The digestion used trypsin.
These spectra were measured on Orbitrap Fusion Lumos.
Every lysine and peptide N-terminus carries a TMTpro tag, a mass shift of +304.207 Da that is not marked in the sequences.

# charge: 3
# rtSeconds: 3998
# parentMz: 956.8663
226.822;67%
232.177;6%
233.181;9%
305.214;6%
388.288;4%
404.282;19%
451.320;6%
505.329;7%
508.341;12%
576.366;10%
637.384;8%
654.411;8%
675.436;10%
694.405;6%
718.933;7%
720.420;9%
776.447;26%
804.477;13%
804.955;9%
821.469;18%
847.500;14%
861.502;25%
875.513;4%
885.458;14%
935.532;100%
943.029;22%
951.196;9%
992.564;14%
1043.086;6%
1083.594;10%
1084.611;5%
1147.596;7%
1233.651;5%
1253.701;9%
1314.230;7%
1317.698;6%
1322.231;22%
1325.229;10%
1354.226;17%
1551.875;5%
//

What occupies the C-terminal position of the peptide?
Lysine, symbol K.

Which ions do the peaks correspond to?
451.320	y1
508.341	y2
637.384	y3
885.458	y5
1147.596	y7
1317.698	y9
404.282	b1
505.329	b2
576.366	b3
675.436	b4
804.477	b5
875.513	b6
654.411	b7 2+
718.933	b8 2+
1551.875	b9
776.447	b9 2+
804.955	b10 2+
861.502	b11 2+
943.029	b12 2+
992.564	b13 2+
1043.086	b14 2+
720.420	y4-CH4SO
821.469	y5-CH4SO
1083.594	y7-CH4SO
1253.701	y9-CH4SO
935.532	parent-CH4SO 3+
951.196	parent-NH3 3+
305.214	intact tag

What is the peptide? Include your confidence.
#1 VTAVEAKEDGIYVTM(+15.99)EGK (firm, 99%)

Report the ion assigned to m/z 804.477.
m/z 804.477, ion b5, the first 5 residues (VTAVE), charge 1+.

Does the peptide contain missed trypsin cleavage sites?
1 missed: after K7.

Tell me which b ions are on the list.
b1, b2, b3, b4, b5, b6, b7, b8, b9, b10, b11, b12, b13 and b14.